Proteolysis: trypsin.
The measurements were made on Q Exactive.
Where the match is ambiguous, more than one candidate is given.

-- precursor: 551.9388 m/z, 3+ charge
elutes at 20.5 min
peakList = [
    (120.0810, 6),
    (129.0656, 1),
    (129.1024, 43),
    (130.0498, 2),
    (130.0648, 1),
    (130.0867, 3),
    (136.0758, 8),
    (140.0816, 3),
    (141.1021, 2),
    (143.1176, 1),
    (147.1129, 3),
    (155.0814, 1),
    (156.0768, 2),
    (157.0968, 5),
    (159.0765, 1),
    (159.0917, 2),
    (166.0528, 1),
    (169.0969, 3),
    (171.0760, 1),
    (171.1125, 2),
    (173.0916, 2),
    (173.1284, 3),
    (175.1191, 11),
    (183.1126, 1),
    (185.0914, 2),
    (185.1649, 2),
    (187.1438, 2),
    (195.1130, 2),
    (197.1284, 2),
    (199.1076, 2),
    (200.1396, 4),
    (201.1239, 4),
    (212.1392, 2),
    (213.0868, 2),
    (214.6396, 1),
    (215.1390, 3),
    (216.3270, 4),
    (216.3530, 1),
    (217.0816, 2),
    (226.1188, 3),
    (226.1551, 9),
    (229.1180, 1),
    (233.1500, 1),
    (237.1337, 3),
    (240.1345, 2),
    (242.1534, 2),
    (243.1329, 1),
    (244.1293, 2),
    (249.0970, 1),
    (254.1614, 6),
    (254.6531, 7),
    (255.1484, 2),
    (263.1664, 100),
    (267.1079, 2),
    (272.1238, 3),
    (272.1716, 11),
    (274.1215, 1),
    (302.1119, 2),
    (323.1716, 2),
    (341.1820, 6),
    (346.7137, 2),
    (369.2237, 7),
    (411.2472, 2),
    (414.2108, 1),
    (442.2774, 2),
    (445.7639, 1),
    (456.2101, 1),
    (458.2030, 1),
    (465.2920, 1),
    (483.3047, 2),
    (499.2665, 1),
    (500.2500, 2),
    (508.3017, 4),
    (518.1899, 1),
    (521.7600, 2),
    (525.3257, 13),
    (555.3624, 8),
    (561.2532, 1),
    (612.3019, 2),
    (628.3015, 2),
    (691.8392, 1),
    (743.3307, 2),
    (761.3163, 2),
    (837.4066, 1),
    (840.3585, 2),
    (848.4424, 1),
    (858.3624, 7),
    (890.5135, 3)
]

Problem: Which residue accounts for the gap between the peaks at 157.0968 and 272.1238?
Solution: gap=115.0270; residue=aspartate (D); residue mass=115.0269

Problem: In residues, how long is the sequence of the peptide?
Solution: Residues: 14.

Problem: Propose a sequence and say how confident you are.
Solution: GVDPKDWTDDPRPR (0.99)

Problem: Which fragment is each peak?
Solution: 175.1191 y1 | 272.1716 y2 | 214.6396 y3++ | 525.3257 y4 | 263.1664 y4++ | 521.7600 y8++ | 691.8392 y11++ | 157.0968 b2 | 272.1238 b3 | 612.3019 b6 | 254.1614 y2-H2O | 255.1484 y2-NH3 | 411.2472 y3-NH3 | 508.3017 y4-NH3 | 254.6531 y4-NH3++ | 240.1345 b5-H2O++ | 129.1024 a2 | 244.1293 a3 | 185.0914 int DP-CO | 213.0868 int DP | 217.0816 int TD | 226.1551 int PK | 302.1119 int DW | 341.1820 int DPK | 456.2101 int DPKD | 518.1899 int DWTD | 743.3307 int PKDWTD | 159.0917 imm W